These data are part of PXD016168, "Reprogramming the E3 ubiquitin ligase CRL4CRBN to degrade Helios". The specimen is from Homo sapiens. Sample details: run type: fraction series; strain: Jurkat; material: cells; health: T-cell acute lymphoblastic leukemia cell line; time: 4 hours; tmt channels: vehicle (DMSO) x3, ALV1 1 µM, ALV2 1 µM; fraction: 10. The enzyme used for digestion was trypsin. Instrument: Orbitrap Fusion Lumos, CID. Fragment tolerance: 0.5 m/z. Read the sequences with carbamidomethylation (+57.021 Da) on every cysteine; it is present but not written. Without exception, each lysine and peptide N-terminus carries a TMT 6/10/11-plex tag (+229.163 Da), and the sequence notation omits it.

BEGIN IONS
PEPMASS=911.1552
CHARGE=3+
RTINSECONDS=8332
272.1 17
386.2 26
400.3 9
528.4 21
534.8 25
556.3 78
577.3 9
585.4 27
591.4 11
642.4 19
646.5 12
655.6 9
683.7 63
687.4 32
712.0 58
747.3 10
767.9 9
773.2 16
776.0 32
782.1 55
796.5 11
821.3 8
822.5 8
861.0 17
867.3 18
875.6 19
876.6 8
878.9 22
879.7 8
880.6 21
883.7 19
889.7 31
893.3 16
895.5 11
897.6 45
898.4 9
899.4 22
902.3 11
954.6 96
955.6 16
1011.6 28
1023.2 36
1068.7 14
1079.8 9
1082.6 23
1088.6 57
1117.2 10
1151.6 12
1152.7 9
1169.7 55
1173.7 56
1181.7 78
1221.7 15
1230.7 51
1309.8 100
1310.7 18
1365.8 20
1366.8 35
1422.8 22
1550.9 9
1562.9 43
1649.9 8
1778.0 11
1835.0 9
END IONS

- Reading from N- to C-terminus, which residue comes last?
  Arginine, symbol R.

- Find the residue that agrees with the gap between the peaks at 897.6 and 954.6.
  Gap 57.0: glycine (G), residue mass 57.0.

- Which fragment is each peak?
  272.1 y2+ +PR
386.2 y3+ +N
556.3 y5+ +GL
687.4 y6+ +M
897.6 y8+ +PL
954.6 y9+ +G
1082.6 y10+ +Q
1169.7 y11+ +S
1365.8 y13+ +PV
683.7 y13++
1422.8 y14+ +G
712.0 y14++
1550.9 y15+ +Q
776.0 y15++
861.0 y17++ +GI
400.3 b2+ +GI
528.4 b3+ +Q
585.4 b4+ +G
642.4 b5+ +G
796.5 b7+ +PG
883.7 b8+ +S
1011.6 b9+ +Q
1068.7 b10+ +G
534.8 b10++
1181.7 b11+ +I
591.4 b11++
1309.8 b12+ +Q
655.6 b12++
1366.8 b13+ +G
1562.9 b15+ +PV
782.1 b15++
1649.9 b16+ +S
1778.0 b17+ +Q
889.7 b17++
1835.0 b18+ +G
1023.2 b20++ +PL
1088.6 b21++ +M
1117.2 b22++ +G
1173.7 b23++ +L
1230.7 b24++ +N
1151.6 y11-H2O+
773.2 b15-H2O++
1079.8 b21-H2O++
1221.7 b24-H2O++
898.4 y8+ iso1
955.6 y9+ iso1
1152.7 y11-H2O+ iso1
1310.7 b12+ iso1

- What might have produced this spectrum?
  #1 GIQGGPGSQGIQGPVSQGPLMGLNPR - 0.99

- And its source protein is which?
  pre-mRNA 3' end processing protein WDR33 (WDR33, Q9C0J8), residues 757 to 782.

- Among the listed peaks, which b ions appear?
  b2, b3, b4, b5, b7, b8, b9, b10, b11, b12, b13, b15, b16, b17, b18, b20, b21, b22, b23 and b24.

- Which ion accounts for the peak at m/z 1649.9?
  m/z 1649.9 is b16+: the first 16 residues (GIQGGPGSQGIQGPVS), charge 1+.

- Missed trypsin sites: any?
  No site was missed.